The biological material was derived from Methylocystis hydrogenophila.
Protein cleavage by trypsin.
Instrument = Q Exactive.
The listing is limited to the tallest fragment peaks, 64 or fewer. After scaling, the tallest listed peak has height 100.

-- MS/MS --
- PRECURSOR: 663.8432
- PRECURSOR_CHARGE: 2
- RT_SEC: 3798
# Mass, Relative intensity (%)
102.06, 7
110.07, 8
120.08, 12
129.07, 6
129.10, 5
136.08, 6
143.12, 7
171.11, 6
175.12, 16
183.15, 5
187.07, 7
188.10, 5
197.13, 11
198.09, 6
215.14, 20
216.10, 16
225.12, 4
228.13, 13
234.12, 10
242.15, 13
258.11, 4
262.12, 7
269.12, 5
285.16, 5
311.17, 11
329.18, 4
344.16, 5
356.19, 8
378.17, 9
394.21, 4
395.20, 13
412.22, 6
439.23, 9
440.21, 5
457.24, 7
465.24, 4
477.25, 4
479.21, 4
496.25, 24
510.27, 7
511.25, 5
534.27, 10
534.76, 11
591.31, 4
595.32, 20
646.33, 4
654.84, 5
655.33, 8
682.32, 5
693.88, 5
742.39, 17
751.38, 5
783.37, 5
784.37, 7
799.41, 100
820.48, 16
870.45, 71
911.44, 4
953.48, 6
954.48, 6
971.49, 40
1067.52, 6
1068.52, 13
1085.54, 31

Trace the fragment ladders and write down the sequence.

Precursor m/z = 663.8432, charge = 2+, neutral mass = 1325.672 Da.

In the y series, reading runs from the C-terminus and begins at water plus a proton (19.018):
y1 175.12: +156.10 = R
y3 395.20: +220.08 = maybe G + Y; order not shown
y4 496.25: +101.05 = T
y5 595.32: +99.07 = V
y6 742.39: +147.07 = F
y7 799.41: +57.02 = G
y8 870.45: +71.04 = A
y9 971.49: +101.04 = T
y10 1085.54: +114.05 = N
MH+ - last y ion: 241.14 = maybe L/I + Q; order not shown

In the b series, reading runs from the N-terminus and begins at a proton (1.007):
b ion 129.07: +128.06 = maybe Q, or A + G; order not shown
b ion 242.15: +113.08 = L/I
b ion 356.19: +114.04 = N
b ion 457.24: +101.05 = T

Result: <128.06>LNTAGFVT<220.08>R, incomplete where a mass is shown. I and L are not distinguished.

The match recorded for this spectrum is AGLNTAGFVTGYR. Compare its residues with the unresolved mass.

AG weighs 128.059, for the gap of 128.06.
GY weighs 220.085, for the gap of 220.08.
The whole peptide comes to 1325.673 Da, against 1325.672 measured.

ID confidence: high
Peak annotations: 175.12 (y(1) +R), 395.20 (y(3) +GY), 496.25 (y(4) +T), 595.32 (y(5) +V), 742.39 (y(6) +F), 799.41 (y(7) +G), 870.45 (y(8) +A), 971.49 (y(9) +T), 1085.54 (y(10) +N), 129.07 (b(2) +AG), 242.15 (b(3) +L), 356.19 (b(4) +N), 457.24 (b(5) +T), 953.48 (y(9)-H2O), 477.25 (y(9)-H2O 2+), 1067.52 (y(10)-H2O), 1068.52 (y(10)-NH3), 534.27 (y(10)-H2O 2+), 534.76 (y(10)-NH3 2+), 591.31 (y(11)-NH3 2+), 439.23 (b(5)-H2O), 440.21 (b(5)-NH3), 510.27 (b(6)-H2O), 511.25 (b(6)-NH3), 654.84 (parent-H2O 2+), 655.33 (parent-NH3 2+), 143.12 (internal GL-CO), 171.11 (internal GL), 188.10 (internal NT-CO), 198.09 (internal NT-H2O), 216.10 (internal NT), 228.13 (internal LN), 285.16 (internal GLN), 311.17 (internal LNT-H2O), 329.18 (internal LNT), 344.16 (internal NTAG), 120.08 (imm. F), 136.08 (imm. Y), 954.48 (y(9)-H2O isotope)